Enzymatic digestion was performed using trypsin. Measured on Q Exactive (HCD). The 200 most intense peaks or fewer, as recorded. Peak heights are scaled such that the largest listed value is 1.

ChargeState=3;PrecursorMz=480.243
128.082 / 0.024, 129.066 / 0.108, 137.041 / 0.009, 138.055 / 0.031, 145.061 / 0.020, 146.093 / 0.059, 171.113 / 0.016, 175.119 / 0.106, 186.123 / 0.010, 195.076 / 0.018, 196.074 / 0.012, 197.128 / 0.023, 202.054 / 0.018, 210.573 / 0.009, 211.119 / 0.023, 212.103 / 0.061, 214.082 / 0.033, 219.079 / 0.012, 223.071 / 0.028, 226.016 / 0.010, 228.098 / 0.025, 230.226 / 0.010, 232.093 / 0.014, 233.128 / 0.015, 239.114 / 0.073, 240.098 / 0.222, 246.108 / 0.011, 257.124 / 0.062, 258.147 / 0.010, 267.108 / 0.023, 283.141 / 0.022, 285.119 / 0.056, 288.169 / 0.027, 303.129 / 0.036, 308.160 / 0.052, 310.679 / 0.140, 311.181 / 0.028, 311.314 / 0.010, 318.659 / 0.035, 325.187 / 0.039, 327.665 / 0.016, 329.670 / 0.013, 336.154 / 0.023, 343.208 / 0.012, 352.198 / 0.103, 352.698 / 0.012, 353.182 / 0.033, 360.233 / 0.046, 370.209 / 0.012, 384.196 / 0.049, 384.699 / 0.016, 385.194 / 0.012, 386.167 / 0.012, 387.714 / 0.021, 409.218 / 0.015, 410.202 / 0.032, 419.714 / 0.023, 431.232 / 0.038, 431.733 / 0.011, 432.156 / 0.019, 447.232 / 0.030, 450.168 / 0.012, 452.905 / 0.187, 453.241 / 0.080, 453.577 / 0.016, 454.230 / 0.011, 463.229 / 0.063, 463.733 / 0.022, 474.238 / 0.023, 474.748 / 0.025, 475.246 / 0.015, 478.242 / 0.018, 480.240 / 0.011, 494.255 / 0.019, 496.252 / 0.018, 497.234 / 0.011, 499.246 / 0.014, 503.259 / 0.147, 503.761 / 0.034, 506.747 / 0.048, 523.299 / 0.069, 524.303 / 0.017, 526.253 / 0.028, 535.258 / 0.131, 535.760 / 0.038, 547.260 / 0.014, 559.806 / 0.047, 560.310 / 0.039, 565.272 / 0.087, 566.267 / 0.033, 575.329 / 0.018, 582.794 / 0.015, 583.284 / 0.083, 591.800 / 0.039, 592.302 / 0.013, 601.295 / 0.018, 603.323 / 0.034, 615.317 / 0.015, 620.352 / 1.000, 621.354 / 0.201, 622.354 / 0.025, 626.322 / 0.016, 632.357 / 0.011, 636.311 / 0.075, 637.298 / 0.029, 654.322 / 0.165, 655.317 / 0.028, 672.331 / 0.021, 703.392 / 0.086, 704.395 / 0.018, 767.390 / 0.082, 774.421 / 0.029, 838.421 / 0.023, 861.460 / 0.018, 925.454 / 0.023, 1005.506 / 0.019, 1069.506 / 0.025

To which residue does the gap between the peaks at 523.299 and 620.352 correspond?
Peak-to-peak difference 97.053; matches proline (P), residue mass 97.053.

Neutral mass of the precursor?
(m/z − 1.00728) × 3 = 1437.707 Da.

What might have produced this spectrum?
QQIGSSAM(+15.99)PYK(+57.02)R
Conf.: 90%
Could also be: none found

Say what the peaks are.
175.119 is y1, 360.233 is y2, 523.299 is y3, 620.352 is y4, 310.679 is y4++, 767.390 is y5, 384.196 is y5++, 838.421 is y6, 419.714 is y6++, 925.454 is y7, 463.229 is y7++, 506.747 is y8++, 1069.506 is y9, 535.258 is y9++, 591.800 is y10++, 257.124 is b2, 370.209 is b3, 601.295 is b6, 672.331 is b7, 343.208 is y2-NH3, 603.323 is y4-NH3, 703.392 is y5-CH4SO, 774.421 is y6-CH4SO, 387.714 is y6-CH4SO++, 861.460 is y7-CH4SO, 431.232 is y7-CH4SO++, 454.230 is y7-H2O++, 474.748 is y8-CH4SO++, 1005.506 is y9-CH4SO, 503.259 is y9-CH4SO++, 526.253 is y9-H2O++, 582.794 is y10-H2O++, 239.114 is b2-H2O, 240.098 is b2-NH3, 352.198 is b3-H2O, 353.182 is b3-NH3, 409.218 is b4-H2O, 410.202 is b4-NH3, 496.252 is b5-H2O, 497.234 is b5-NH3, 583.284 is b6-H2O, 654.322 is b7-H2O, 474.238 is parent-H2O+++, 480.240 is parent+++, 145.061 is int. GS, 171.113 is int. IG, 214.082 is int. GSS-H2O, 219.079 is int. AM(+15.99), 228.098 is int. SSA-H2O, 232.093 is int. GSS, 246.108 is int. SSA, 303.129 is int. GSSA, 311.181 is y4++ iso1, 384.699 is y5++ iso1, 431.733 is y7-CH4SO++ iso1, 463.733 is y7++ iso1, 475.246 is y8-CH4SO++ iso1, 503.761 is y9-CH4SO++ iso1, 524.303 is y3 iso1, 535.760 is y9++ iso1, 592.302 is y10++ iso1, 621.354 is y4 iso1, 622.354 is y4 iso2, 704.395 is y5-CH4SO iso1

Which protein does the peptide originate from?
Adenylosuccinate lyase (ADSL, P30566), residues 285 to 296.